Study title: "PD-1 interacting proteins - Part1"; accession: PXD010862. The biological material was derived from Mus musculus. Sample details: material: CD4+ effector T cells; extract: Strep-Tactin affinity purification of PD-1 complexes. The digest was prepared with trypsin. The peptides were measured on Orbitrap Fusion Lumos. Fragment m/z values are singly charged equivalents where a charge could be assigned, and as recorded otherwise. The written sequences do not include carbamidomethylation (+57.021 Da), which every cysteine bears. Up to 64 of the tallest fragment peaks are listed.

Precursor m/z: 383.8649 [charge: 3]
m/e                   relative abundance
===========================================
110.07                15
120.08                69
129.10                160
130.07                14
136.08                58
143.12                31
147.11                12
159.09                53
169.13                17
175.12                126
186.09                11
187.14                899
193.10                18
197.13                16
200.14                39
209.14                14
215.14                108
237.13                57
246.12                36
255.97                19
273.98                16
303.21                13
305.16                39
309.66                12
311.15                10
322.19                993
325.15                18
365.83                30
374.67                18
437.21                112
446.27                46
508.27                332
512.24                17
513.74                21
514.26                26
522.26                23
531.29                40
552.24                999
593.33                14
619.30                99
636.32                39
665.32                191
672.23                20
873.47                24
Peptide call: AKGQEQWFR
P(correct): 0.99
Modifications: none; Monoisotopic mass: 1148.5727 Da; Precursor error: +0.2 ppm; Backbone bonds with an ion: 5 of 8; Measured neutral mass: 1148.573 Da
Fragment annotation:
120.08	b3-H2O++
159.09	W immonium
175.12	y1+
200.14	b2+
246.12	y3-NH3++
305.16	y2-NH3+
322.19	y2+
374.67	y5-NH3++
508.27	y3+
514.26	b5+
619.30	y4-NH3+
636.32	y4+